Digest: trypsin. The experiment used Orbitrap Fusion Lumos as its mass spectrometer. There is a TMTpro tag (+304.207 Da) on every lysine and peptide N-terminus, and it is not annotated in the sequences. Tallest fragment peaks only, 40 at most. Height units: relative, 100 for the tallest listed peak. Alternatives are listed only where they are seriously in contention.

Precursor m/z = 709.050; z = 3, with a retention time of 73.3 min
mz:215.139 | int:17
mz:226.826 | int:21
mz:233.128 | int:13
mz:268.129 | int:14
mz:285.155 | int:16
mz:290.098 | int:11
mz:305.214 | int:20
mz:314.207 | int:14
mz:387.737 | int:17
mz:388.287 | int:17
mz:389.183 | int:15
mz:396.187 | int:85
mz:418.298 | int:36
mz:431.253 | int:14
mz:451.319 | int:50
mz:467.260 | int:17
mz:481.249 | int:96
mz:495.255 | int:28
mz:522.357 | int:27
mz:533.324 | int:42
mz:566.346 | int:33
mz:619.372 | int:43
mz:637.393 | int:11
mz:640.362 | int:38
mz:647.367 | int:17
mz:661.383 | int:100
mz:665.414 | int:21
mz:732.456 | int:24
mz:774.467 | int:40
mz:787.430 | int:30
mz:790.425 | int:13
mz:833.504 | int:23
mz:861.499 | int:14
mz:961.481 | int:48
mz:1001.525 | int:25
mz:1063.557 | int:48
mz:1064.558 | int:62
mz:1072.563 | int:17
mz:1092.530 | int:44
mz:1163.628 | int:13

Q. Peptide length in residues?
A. Number of residues: 13.

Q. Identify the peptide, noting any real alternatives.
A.
* TAYFVDAPYQVDK (near certain)

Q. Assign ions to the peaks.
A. 305.214 intact tag; 451.319 y1; 566.346 y2; 640.362 b3; 665.414 y3; 787.430 b4; 1001.525 b6; 1072.563 b7

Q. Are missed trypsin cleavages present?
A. None were missed.

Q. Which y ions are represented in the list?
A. y1, y2 and y3.